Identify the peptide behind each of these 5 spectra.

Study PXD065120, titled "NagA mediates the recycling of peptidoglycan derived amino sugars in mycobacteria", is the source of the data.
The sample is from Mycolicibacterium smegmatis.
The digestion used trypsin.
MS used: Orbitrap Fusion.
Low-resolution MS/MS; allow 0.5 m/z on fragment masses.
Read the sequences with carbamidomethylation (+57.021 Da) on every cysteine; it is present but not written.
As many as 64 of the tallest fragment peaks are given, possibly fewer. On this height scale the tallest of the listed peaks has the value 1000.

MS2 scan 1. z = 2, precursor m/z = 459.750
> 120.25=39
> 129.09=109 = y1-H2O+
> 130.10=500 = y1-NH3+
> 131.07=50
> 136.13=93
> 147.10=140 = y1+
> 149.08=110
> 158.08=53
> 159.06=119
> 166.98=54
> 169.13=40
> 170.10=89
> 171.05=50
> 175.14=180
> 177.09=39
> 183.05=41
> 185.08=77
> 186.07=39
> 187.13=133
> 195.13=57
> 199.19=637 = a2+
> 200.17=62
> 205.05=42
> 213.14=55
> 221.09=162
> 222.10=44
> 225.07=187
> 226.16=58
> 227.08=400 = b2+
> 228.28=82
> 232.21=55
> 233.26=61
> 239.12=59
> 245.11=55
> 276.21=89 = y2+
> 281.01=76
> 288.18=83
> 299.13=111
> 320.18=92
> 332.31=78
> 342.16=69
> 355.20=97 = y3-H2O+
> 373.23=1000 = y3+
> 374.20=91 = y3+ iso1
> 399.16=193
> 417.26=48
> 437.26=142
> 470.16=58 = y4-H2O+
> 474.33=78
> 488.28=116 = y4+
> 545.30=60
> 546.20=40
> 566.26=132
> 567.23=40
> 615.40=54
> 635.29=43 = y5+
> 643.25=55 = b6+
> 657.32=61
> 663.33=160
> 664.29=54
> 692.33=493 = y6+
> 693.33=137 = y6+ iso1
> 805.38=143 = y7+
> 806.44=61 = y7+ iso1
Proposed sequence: ILGFDPEK (99%)
Intensity explained: 53%
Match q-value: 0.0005

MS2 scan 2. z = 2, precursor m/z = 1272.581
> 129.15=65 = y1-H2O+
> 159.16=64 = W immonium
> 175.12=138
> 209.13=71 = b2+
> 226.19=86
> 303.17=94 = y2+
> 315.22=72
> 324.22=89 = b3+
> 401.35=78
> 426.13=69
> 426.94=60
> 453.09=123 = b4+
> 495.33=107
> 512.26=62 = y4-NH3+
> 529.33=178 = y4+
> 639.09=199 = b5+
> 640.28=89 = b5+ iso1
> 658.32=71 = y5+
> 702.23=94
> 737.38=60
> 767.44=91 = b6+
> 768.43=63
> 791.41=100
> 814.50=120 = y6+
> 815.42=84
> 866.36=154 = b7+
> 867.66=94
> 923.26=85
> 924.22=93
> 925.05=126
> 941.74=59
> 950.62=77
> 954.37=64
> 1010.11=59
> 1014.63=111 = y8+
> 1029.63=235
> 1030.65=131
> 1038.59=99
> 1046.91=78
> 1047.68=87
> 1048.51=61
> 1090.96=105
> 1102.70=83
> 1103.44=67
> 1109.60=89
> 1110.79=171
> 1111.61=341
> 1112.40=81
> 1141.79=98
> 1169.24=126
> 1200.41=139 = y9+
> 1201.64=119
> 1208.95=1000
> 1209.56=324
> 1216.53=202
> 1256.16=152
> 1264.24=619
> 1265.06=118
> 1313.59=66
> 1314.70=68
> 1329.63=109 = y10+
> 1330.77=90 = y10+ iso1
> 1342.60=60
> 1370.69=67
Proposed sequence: AHDEWQVSFDEWAEREPERK (99%)
Intensity explained: 23%
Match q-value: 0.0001

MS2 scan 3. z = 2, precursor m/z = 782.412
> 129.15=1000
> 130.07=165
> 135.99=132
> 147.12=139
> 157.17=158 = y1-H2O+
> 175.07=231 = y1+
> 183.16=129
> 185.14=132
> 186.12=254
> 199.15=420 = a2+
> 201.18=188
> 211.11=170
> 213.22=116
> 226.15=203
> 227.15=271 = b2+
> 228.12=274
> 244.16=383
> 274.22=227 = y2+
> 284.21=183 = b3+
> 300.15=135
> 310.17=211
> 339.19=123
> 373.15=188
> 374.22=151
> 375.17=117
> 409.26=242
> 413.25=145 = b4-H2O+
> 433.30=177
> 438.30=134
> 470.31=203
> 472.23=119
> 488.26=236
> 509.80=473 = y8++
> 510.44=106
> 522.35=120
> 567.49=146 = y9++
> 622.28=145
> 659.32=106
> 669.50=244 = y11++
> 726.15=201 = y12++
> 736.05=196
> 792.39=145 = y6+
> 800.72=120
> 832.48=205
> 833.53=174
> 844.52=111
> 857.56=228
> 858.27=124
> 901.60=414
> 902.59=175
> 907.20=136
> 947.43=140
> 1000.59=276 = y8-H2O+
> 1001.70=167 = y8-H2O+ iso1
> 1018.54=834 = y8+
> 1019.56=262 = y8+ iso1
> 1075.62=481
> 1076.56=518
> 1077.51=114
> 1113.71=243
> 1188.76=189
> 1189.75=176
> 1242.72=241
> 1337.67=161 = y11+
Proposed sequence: ILGFDPEKNFEVR (99%)
Intensity explained: 32%
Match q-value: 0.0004

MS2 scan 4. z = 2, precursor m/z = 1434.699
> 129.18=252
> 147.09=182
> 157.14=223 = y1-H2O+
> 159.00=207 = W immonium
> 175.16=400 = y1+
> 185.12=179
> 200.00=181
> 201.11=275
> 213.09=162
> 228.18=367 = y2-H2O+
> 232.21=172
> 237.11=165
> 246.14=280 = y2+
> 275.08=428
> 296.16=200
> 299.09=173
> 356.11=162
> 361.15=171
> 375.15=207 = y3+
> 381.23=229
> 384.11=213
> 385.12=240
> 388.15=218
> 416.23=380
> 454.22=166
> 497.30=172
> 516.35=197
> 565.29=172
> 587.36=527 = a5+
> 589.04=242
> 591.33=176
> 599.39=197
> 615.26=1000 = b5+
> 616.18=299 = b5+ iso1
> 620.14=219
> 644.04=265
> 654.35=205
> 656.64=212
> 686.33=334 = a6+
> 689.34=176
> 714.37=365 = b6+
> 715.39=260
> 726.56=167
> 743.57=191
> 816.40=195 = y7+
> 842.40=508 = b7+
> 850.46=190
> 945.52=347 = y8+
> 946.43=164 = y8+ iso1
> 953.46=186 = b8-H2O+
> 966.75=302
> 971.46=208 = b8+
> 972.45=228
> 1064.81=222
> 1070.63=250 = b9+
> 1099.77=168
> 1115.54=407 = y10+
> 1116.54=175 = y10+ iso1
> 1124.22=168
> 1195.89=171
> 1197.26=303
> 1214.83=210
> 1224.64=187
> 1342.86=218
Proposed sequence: AYGWHVQEVQGGENVVGIEQALEEAR (99%)
Intensity explained: 42%
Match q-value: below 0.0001

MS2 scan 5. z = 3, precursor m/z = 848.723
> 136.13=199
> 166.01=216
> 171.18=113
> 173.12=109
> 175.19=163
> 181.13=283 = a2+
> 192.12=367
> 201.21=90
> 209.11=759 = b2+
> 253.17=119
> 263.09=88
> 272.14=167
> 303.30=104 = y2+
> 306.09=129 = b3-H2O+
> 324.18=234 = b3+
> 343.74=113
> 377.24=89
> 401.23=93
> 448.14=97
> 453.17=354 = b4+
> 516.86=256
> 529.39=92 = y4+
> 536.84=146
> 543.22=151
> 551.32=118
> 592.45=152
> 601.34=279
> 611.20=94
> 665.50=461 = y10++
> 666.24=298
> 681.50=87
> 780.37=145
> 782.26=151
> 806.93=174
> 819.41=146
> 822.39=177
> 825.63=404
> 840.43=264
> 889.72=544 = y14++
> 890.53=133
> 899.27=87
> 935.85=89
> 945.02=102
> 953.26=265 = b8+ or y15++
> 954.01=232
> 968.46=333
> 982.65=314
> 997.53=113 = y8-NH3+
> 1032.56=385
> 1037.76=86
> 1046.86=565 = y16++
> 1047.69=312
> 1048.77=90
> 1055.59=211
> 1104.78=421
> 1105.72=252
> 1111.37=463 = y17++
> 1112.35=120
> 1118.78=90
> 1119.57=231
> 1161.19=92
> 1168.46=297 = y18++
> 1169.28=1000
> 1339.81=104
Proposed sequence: AHDEWQVSFDEWAEREPERK (90%)
Intensity explained: 32%